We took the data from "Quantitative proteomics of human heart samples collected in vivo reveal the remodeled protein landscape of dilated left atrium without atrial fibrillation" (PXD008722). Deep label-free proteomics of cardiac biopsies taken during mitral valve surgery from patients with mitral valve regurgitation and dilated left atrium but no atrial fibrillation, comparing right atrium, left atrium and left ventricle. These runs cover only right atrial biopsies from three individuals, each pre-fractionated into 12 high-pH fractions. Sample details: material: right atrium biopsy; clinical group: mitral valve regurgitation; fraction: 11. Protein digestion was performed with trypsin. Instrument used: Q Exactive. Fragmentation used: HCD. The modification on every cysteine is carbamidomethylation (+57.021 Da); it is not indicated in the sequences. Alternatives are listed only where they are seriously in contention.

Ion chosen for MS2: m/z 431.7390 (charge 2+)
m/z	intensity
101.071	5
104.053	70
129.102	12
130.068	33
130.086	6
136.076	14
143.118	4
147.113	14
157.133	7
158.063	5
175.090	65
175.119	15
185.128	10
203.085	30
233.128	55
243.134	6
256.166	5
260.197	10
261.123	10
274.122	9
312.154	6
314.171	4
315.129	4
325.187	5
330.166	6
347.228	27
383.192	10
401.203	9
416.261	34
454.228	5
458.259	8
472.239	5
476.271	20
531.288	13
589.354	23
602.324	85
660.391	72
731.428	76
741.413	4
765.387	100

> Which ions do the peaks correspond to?
y7	731.43
y6	660.39
M immonium	104.05
a2	175.09
b2	203.09
y3	347.23
y5	589.35
y4	476.27
y1	147.11
y1-H2O	129.10
y2	260.20
internal AL	185.13
b3	274.12
internal ALES	401.20
y4-H2O	458.26
internal AL-CO	157.13
internal LE	243.13
internal LES	330.17
internal LES-H2O	312.15
y1-NH3	130.09
internal AAL	256.17
internal ALE	314.17

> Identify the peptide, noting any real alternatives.
MAALESLK
Match probability: 99%